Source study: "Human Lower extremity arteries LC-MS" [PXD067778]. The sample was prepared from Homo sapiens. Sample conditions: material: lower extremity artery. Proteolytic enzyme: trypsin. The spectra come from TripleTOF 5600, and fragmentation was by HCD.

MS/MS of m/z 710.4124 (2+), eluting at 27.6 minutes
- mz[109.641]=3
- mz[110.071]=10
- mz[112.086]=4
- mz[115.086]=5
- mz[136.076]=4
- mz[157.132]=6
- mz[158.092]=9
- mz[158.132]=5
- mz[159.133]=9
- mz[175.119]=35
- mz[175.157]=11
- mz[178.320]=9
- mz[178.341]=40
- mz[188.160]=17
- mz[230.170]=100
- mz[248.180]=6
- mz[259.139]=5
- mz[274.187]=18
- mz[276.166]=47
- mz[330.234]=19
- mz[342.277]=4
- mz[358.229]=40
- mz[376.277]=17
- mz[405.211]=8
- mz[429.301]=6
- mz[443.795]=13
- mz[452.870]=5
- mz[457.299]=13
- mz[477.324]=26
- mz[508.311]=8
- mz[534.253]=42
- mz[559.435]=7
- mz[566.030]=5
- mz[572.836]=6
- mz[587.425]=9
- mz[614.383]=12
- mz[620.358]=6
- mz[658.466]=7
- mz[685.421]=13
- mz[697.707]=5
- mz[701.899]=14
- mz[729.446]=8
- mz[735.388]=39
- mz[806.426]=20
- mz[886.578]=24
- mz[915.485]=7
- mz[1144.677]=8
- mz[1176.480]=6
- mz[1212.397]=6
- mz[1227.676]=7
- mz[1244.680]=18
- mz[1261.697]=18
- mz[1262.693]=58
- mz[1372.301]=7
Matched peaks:
| m/z | ion |
|---|---|
| 175.119 | y_1 +R |
| 276.166 | y_2 +T |
| 405.211 | y_3 +E |
| 534.253 | y_4 +E |
| 587.425 | b_1 +[TMT6plex]-K[TMT6plex] |
| 658.466 | b_2 +A |
| 886.578 | b_4 +LD |
| 443.795 | b_4^2+ |
| 508.311 | b_5^2+ +E |
| 1144.677 | b_6 +E |
| 572.836 | b_6^2+ |
| 158.092 | y_1-NH3 |
| 259.139 | y_2-NH3 |
| 559.435 | a_1 |
| 701.899 | precursor-NH3^2+ |
| 112.086 | imm(R-NH3) |
| 230.170 | cleaved tag |
Proposed peptide: [TMT6plex]-K[TMT6plex]ALDEETR
Assignment confidence: almost certain, 99%
Modified residues: a TMT 6/10/11-plex tag on the N-terminus and a TMT 6/10/11-plex tag on K1 | Elemental formula: C55[13C]8H108N14[15N]2O20 | Calculated monoisotopic mass: 1418.8135 Da | Precursor mass error: -2.3 ppm | Share of listed intensity explained: 40% | Bonds covered: 6 of 7 | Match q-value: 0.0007 | Species: Homo sapiens | Observed mass: 1418.810 Da | Order not fixed by the main ion series: L3-D4